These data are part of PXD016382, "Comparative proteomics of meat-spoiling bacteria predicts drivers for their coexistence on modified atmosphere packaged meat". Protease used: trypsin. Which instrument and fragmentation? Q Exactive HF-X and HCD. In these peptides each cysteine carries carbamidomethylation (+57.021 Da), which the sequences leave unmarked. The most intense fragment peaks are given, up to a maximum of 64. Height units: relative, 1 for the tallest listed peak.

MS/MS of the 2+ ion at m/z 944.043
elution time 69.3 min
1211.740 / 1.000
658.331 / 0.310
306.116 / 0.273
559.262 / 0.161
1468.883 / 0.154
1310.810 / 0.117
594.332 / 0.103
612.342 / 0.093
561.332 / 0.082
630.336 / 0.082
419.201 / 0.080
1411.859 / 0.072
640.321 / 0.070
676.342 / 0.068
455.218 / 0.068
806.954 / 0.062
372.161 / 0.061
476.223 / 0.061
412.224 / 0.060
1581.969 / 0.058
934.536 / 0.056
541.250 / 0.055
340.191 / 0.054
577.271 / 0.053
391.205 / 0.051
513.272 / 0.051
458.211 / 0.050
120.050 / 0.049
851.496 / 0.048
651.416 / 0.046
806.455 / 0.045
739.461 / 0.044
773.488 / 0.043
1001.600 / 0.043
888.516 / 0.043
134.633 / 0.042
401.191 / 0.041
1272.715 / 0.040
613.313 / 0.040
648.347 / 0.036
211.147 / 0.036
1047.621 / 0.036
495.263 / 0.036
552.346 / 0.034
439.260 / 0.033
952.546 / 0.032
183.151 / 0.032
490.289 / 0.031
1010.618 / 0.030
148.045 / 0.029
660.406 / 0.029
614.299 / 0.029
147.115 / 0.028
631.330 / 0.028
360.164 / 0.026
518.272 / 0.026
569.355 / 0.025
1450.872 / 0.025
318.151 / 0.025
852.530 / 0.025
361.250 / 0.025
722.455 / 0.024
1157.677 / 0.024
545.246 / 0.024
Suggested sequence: TGM[+15.9949]LGTVPIIDLVAETIK
Posterior probability: 99%
Modifications: oxidation on M3 | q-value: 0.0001 | Neutral mass: 1886.071 Da
Ion assignments:
1211.740 / 1.000 (y(11))
658.331 / 0.310 (b(7)-H2O)
306.116 / 0.273 (b(3))
559.262 / 0.161 (b(6)-H2O)
1468.883 / 0.154 (y(14))
1310.810 / 0.117 (y(12))
594.332 / 0.103 (unassigned)
612.342 / 0.093 (b(7)-CH4SO)
561.332 / 0.082 (y(5))
630.336 / 0.082 (unassigned)
419.201 / 0.080 (b(4))
1411.859 / 0.072 (y(13))
640.321 / 0.070 (unassigned)
676.342 / 0.068 (b(7))
455.218 / 0.068 (unassigned)
806.954 / 0.062 (unassigned)
372.161 / 0.061 (unassigned)
476.223 / 0.061 (b(5))
412.224 / 0.060 (b(5)-CH4SO)
1581.969 / 0.058 (y(15))
934.536 / 0.056 (unassigned)
541.250 / 0.055 (unassigned)
340.191 / 0.054 (unassigned)
577.271 / 0.053 (b(6))
391.205 / 0.051 (a(4))
513.272 / 0.051 (b(6)-CH4SO)
458.211 / 0.050 (b(5)-H2O)
120.050 / 0.049 (unassigned)
851.496 / 0.048 (unassigned)
651.416 / 0.046 (internal-PIIDLV)
806.455 / 0.045 (unassigned)
739.461 / 0.044 (unassigned)
773.488 / 0.043 (y(7))
1001.600 / 0.043 (y(9))
888.516 / 0.043 (y(8))
134.633 / 0.042 (unassigned)
401.191 / 0.041 (b(4)-H2O)
1272.715 / 0.040 (unassigned)
613.313 / 0.040 (unassigned)
648.347 / 0.036 (a(7))
211.147 / 0.036 (internal-PI)
1047.621 / 0.036 (unassigned)
495.263 / 0.036 (unassigned)
552.346 / 0.034 (internal-PIIDL)
439.260 / 0.033 (internal-PIID)
952.546 / 0.032 (unassigned)
183.151 / 0.032 (internal-PI-CO)
490.289 / 0.031 (y(4))
1010.618 / 0.030 (unassigned)
148.045 / 0.029 (unassigned)
660.406 / 0.029 (y(6))
614.299 / 0.029 (unassigned)
147.115 / 0.028 (y(1))
631.330 / 0.028 (unassigned)
360.164 / 0.026 (unassigned)
518.272 / 0.026 (unassigned)
569.355 / 0.025 (unassigned)
1450.872 / 0.025 (y(14)-H2O)
318.151 / 0.025 (internal-GM[+15.9949]L)
852.530 / 0.025 (unassigned)
361.250 / 0.025 (y(3))
722.455 / 0.024 (unassigned)
1157.677 / 0.024 (unassigned)
545.246 / 0.024 (unassigned)